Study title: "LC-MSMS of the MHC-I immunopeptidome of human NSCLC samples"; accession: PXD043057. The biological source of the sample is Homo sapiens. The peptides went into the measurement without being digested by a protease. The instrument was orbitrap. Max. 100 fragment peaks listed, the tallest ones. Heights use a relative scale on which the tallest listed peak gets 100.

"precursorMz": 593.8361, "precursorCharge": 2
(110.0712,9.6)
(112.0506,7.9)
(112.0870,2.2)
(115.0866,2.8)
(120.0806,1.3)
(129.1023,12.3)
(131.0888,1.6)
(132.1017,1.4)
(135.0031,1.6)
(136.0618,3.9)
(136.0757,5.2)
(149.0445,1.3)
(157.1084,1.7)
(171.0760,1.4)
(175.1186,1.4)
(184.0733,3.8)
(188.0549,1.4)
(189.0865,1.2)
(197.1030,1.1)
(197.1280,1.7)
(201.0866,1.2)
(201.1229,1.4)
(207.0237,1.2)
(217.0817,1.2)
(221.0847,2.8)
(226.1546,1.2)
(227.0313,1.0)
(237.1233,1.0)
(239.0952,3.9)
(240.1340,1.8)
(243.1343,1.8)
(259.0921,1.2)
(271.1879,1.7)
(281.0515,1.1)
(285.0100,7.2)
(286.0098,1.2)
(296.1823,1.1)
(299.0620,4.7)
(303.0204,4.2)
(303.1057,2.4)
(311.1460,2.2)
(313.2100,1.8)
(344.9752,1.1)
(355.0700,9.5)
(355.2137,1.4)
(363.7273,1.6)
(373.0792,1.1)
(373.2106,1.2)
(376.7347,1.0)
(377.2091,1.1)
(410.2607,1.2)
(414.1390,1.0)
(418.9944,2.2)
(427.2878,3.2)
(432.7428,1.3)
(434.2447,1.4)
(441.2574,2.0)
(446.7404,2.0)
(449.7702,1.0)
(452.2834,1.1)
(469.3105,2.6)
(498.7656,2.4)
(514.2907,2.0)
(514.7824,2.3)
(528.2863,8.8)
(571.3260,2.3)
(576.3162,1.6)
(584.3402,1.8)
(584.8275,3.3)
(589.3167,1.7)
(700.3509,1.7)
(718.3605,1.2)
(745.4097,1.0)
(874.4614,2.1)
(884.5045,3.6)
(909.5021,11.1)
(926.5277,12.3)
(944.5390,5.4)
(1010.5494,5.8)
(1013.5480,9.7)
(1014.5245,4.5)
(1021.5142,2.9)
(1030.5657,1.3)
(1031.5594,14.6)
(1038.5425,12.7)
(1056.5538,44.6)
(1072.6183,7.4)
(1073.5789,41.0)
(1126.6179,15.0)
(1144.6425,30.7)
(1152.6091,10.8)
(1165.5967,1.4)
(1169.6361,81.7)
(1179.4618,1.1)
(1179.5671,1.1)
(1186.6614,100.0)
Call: RRREKAEEL, 0.90
Modifications: none; Matched intensity: 29%; Bond coverage: 7 of 8; Protein match: UBX domain-containing protein 1 (UBXN1, Q04323); Position in protein: 150-158; Order not shown by the fragments: A6-E7
What each peak is: 1186.6614 precursor+; 1038.5425 b8-NH3+; 926.5277 b7+; 909.5021 b7-NH3+; 528.2863 b8++; 584.8275 precursor-H2O++; 469.3105 b3+; 112.0870 imm R-NH3; 874.4614 y7+; 243.1343 y2-H2O+; 313.2100 b2+; 589.3167 y5+; 700.3509 y6-H2O+; 363.7273 b5++; 355.2137 b5-NH3++; 132.1017 y1+; 1030.5657 y8+; 718.3605 y6+; 452.2834 b3-NH3+; 296.1823 b2-NH3+